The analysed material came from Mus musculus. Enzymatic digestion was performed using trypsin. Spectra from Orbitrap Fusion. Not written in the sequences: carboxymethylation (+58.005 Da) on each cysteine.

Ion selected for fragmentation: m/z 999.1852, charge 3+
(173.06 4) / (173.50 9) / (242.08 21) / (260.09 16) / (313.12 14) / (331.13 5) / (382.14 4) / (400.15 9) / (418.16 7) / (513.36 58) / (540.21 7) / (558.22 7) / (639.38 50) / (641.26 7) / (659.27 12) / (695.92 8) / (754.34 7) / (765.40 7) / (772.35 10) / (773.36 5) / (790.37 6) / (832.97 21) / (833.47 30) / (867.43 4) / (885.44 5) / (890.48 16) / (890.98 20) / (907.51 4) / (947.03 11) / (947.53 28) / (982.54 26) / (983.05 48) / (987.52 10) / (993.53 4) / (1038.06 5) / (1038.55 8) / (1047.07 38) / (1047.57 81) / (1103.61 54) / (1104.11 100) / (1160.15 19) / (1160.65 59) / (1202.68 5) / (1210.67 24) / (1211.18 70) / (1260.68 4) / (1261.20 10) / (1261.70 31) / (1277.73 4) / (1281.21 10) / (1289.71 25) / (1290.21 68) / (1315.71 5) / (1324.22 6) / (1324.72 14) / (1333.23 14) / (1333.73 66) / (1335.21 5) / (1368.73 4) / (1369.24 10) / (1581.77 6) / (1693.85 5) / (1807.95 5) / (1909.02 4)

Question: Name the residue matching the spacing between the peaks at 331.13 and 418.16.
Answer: Measured gap 87.03 versus residue mass 87.03: a match to serine (S).

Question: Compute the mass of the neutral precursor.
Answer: 2994.534 Da, found by subtracting 1.00728 from the m/z and multiplying the difference by 3.

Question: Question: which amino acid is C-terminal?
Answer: Arginine, written R.

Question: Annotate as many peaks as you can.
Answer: 513.36 y4; 1277.73 y11; 639.38 y11++; 695.92 y12++; 832.97 y14++; 890.48 y15++; 947.03 y16++; 982.54 y17++; 1047.07 y18++; 1103.61 y19++; 1160.15 y20++; 1210.67 y21++; 1261.20 y22++; 1289.71 y23++; 1333.23 y24++; 173.06 b2; 260.09 b3; 331.13 b4; 418.16 b5; 790.37 b9; 1038.06 y18-H2O++; 1038.55 y18-NH3++; 1324.22 y24-H2O++; 1324.72 y24-NH3++; 242.08 b3-H2O; 313.12 b4-H2O; 400.15 b5-H2O; 558.22 b7-H2O; 659.27 b8-H2O; 772.35 b9-H2O; 885.44 b10-H2O; 833.47 y14++ isotope; 890.98 y15++ isotope; 983.05 y17++ isotope; 1047.57 y18++ isotope; 1104.11 y19++ isotope; 1290.21 y23++ isotope

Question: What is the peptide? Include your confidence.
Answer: DGSASGTTLLEALDCILPPTRPTDKPLR
Certainty: near certain, 99%

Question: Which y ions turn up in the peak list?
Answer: y4, y11, y12, y14, y15, y16, y17, y18, y19, y20, y21, y22, y23 and y24.